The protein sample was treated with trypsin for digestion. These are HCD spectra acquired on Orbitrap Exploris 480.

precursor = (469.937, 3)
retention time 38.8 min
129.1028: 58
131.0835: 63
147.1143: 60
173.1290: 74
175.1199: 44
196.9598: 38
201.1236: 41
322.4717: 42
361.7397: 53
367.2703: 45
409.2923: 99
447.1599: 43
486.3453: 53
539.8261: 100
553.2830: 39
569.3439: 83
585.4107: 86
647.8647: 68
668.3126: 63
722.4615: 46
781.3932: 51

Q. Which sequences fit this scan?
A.
1) ISETGPTHVLVVR (99%)

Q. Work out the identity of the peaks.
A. 173.1290 a(2)+ | 175.1199 y(1)+ | 201.1236 b(2)+ | 361.7397 y(6)++ | 486.3453 y(4)+ | 539.8261 y(10)++ | 585.4107 y(5)+ | 647.8647 y(12)++ | 722.4615 y(6)+

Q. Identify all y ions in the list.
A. y1, y4, y5, y6, y10 and y12.

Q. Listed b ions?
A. b2.